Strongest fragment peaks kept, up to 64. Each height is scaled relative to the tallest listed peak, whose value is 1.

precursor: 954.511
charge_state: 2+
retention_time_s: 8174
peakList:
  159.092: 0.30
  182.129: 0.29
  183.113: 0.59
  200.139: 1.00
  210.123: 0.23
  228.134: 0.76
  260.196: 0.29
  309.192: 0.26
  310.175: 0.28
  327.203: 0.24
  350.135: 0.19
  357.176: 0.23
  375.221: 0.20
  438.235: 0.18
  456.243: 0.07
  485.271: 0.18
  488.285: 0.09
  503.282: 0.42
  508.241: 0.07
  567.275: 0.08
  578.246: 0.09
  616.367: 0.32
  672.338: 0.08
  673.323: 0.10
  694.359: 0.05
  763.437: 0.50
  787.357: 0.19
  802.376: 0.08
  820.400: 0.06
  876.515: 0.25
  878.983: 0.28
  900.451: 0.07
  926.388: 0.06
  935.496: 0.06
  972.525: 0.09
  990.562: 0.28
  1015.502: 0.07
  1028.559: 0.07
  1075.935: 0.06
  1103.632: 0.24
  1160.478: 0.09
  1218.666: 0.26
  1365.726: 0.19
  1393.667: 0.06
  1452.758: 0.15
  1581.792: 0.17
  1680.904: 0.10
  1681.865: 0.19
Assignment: QVVESFDINLFIQDLK [high, 99%]
Modified residues: none | Molecular formula: C88H138N20O27 | Monoisotopic mass: 1907.0040 Da | Explained intensity: 74% | Protein match: Apolipoprotein B-100 (LOC106571178, A0A1S3M854) | Position in protein: 2078-2093 | Measured neutral mass: 1907.007 Da | Residues the ladder does not order: Q1-V2, L15-K16
Annotation: 200.14 a2; 210.12 b2-H2O; 228.13 b2; 260.20 y2; 309.19 b3-H2O; 310.18 b3-NH3; 327.20 b3; 350.14 internal SFD; 357.18 internal IQD; 375.22 y3; 438.24 b4-H2O; 456.24 b4; 485.27 y4-H2O; 488.29 internal INLF; 503.28 y4; 616.37 y5; 672.34 b6-H2O; 673.32 b6-NH3; 763.44 y6; 787.36 b7-H2O; 876.52 y7; 900.45 b8-H2O; 990.56 y8; 1103.63 y9; 1218.67 y10; 1365.73 y11; 1452.76 y12; 1581.79 y13; 1680.90 y14

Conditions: The sample was taken from Salmo salar. Digest: trypsin. Recorded on Q Exactive.